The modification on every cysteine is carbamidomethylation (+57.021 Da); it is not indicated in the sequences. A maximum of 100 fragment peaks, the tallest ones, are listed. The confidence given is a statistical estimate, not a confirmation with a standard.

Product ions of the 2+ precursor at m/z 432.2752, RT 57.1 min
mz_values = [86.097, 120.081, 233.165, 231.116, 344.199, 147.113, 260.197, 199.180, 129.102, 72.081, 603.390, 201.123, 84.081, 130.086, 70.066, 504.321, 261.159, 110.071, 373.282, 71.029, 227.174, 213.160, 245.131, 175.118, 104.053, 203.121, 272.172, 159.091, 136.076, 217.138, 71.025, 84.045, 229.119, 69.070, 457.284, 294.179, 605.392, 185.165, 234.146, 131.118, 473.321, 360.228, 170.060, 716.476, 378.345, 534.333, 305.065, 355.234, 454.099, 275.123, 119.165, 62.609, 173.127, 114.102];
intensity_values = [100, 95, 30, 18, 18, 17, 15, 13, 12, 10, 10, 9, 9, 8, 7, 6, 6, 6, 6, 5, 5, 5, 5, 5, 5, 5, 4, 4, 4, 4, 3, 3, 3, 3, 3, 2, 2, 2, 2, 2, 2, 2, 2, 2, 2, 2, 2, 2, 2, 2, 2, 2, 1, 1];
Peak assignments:
147.113	y1 +K
260.197	y2 +I
373.282	y3 +I
504.321	y4 +M
603.390	y5 +V
716.476	y6 +L
261.159	b2 +FL
360.228	b3 +V
129.102	y1-H2O
130.086	y1-NH3
233.165	a2
185.165	internal-LV-CO
199.180	internal-II-CO
203.121	internal-VM-CO
213.160	internal-LV
217.138	internal-MI-CO
227.174	internal-II
231.116	internal-VM
245.131	internal-MI
344.199	internal-LVM
457.284	internal-LVMI
72.081	imm(V)
84.081	imm(K-NH3)
86.097	imm(L/I)
104.053	imm(M)
120.081	imm(F)
Top hit: FLVMIIK
P(correct): 99%
Modifications: none
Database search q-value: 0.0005
Observed mass: 862.536 Da
Termini: one end was not made by the enzyme
Residues whose order the peaks leave open: none

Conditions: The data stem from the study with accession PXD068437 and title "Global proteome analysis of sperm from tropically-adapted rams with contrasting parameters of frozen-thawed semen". The origin of the sample is Ovis aries. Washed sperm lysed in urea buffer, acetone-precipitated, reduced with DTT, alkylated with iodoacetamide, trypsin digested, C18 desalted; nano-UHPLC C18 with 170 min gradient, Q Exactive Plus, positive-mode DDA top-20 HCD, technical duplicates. Sample details: strain: hair sheep. Protein cleavage by trypsin. Instrument: Q Exactive Plus.